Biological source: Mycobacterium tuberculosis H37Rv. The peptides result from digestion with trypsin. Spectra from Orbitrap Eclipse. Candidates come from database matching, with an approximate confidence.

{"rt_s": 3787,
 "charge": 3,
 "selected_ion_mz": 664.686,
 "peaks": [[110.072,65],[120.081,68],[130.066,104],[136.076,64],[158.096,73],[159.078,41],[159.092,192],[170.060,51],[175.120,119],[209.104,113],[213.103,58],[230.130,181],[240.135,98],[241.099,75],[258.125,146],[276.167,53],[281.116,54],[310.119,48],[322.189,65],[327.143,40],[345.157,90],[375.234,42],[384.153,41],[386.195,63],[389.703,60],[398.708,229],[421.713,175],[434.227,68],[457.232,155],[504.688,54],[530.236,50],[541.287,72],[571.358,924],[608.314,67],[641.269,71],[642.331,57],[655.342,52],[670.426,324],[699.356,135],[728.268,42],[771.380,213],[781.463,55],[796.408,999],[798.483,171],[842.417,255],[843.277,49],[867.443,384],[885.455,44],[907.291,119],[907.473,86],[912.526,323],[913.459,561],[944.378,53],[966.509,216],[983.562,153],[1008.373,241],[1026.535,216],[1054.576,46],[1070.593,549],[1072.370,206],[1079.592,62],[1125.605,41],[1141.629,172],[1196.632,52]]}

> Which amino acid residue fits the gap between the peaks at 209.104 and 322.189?
A residue mass of 113.084, that of leucine or isoleucine (L/I), matches the observed gap of 113.085.

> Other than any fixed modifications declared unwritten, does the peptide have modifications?
No.

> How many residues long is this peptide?
A total of 21 residues.

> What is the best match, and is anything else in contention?
AHIATGGYAALVAPGTGTAHR (confidence 0.99)

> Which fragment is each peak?
mz,ion
110.072,immonium H
136.076,immonium Y
159.078,int(TG)
175.120,y1+
209.104,b2+
322.189,b3+
386.195,b8++
389.703,y8-H2O++
398.708,y8++
421.713,b9++
434.227,y9++
457.232,b10++
541.287,y5+
608.314,b7+
642.331,y6+
699.356,y7+
771.380,b8+
796.408,y8+
842.417,b9+
867.443,y9+
885.455,a10+
913.459,b10+
966.509,y10+
1026.535,b11+
1079.592,y11+
1125.605,b12+
1196.632,b13+

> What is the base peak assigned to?
The ion y8+ accounts for m/z 796.408: the last 8 residues (PGTGTAHR), charge 1+.

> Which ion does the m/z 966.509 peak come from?
m/z 966.509 is assigned as y10+, that is, the last 10 residues (VAPGTGTAHR), charge 1+.

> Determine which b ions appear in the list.
b2, b3, b7, b8, b9, b10, b11, b12 and b13.

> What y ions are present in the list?
y1, y5, y6, y7, y8, y9, y10 and y11.